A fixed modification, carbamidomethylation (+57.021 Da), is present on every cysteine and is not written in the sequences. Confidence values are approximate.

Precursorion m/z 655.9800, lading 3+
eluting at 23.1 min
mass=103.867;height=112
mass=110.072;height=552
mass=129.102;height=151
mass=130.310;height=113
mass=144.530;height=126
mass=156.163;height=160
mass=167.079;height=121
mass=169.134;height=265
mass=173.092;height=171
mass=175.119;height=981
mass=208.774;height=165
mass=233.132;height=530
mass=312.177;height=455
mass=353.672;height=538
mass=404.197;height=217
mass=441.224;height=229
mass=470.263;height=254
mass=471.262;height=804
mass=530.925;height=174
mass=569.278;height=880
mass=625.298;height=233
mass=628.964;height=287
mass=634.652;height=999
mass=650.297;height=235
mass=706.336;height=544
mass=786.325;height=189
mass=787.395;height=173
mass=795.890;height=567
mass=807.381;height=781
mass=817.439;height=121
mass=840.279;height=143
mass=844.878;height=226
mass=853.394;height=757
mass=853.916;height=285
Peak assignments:
| m/z | ion |
|---|---|
| 175.119 | y(1) |
| 312.177 | y(2) |
| 441.224 | y(3) |
| 569.278 | y(4) |
| 706.336 | y(5) |
| 353.672 | y(5) 2+ |
| 807.381 | y(6) |
| 404.197 | y(6) 2+ |
| 795.890 | y(12) 2+ |
| 530.925 | y(12) 3+ |
| 233.132 | a(2) |
| 650.297 | precursor-NH3 3+ |
| 110.072 | Imm-H |
Possible sequences:
#1 M(ox)IDERQQELTHQEHR, very high
Mods: oxidation on M1 | Elemental formula: C79H128N28O29S | Precursor mass error: +3.0 ppm | Protein match: Vinculin (VCL, P18206) | Residues: 174-188 | Taxon: Homo sapiens | Order not shown by the fragments: M1-D3, E4-L9

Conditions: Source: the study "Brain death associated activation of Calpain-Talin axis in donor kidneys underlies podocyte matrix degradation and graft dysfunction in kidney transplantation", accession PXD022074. Species of origin: Homo sapiens. Sample details: run type: fraction series; material: kidney cortex biopsy, pooled; fraction: gel slice 07. The protease used was trypsin. The data come from Q Exactive HF.